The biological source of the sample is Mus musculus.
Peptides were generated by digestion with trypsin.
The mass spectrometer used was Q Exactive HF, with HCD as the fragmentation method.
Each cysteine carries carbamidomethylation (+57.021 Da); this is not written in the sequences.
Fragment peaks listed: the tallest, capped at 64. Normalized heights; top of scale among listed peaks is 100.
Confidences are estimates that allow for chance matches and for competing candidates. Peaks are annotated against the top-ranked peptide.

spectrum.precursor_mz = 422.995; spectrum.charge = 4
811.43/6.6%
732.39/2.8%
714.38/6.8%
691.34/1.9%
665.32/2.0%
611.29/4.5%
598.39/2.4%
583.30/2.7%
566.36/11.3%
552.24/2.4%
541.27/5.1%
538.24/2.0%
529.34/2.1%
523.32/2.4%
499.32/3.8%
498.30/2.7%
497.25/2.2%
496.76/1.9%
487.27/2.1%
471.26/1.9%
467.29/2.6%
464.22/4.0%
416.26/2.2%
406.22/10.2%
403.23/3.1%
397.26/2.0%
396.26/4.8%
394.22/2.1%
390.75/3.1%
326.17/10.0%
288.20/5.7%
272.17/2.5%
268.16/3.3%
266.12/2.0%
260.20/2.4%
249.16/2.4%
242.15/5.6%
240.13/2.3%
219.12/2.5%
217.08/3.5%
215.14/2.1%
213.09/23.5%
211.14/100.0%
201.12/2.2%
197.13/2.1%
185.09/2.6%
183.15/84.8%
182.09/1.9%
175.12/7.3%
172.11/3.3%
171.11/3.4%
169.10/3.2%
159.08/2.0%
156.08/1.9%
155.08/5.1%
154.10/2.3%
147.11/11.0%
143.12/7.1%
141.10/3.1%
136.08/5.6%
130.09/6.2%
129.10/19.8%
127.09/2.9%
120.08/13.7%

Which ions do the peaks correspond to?
147.11 = y1 | 260.20 = y2 | 397.26 = y3 | 498.30 = y4 | 714.38 = y6 | 811.43 = y7 | 406.22 = y7^2 | 171.11 = b2 | 396.26 = b4 | 467.29 = b5 | 566.36 = b6 | 129.10 = y1-H2O | 130.09 = y1-NH3 | 496.76 = y9-H2O^2 | 497.25 = y9-NH3^2 | 141.10 = b3-H2O^2 | 143.12 = a2

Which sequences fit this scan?
AVKPAVIQAPSETHIK
Posterior probability: 99%